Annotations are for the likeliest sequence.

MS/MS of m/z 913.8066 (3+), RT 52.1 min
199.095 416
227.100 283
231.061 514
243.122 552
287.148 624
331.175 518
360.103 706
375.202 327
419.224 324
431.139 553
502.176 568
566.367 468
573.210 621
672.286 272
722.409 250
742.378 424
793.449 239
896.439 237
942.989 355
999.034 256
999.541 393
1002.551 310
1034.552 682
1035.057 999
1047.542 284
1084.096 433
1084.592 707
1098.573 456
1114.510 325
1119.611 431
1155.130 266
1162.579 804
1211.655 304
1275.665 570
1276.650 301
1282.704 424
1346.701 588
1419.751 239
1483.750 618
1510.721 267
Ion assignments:
231.061 → b2
360.103 → b3
431.139 → b4
502.176 → b5
573.210 → b6
672.286 → b7
742.378 → y13(2+)
999.034 → y18(2+)
999.541 → y18(2+) iso1
1002.551 → y19-CH4SO(2+)
1034.552 → y19(2+)
1035.057 → y19(2+) iso1
1047.542 → y9
1084.096 → y20(2+)
1084.592 → y20(2+) iso1
1098.573 → y10-CH4SO
1119.611 → y21(2+)
1155.130 → y22(2+)
1162.579 → y10
1211.655 → y11-CH4SO
1275.665 → y11
1282.704 → y12-CH4SO
1346.701 → y12
1419.751 → y13-CH4SO
1483.750 → y13
Best candidate: DDEAAAVALSSLIHALDDLDM[Oxidation]VAIVR [good, 90%]
PTMs: oxidation on M21
Theoretical neutral mass: 2738.3797 Da
Intensity explained: 69%
Protein match: X-ray repair cross-complementing protein 5 (XRCC5, P13010)
Organism: Homo sapiens
Precursor neutral mass: 2738.398 Da
Order taken from the database: L9-I13, D18-R26

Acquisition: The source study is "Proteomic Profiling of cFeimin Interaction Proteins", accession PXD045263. Organism(s): Homo sapiens. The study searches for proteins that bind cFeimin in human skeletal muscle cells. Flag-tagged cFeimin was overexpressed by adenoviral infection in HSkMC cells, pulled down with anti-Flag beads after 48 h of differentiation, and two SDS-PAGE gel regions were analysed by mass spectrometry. Experimental condition: strain: HSkMC; material: skeletal muscle cells; genotype: overexpression of Flag-tagged cFeimin; treatment: adenoviral infection; bait Flag-cFeimin; time: 48 h differentiation; extract: anti-Flag (DYKDDDK) agarose pull-down; fraction: gel region 75-150 kDa. Proteolysis was carried out with trypsin. The instrument was Orbitrap Fusion, and the fragmentation method was HCD.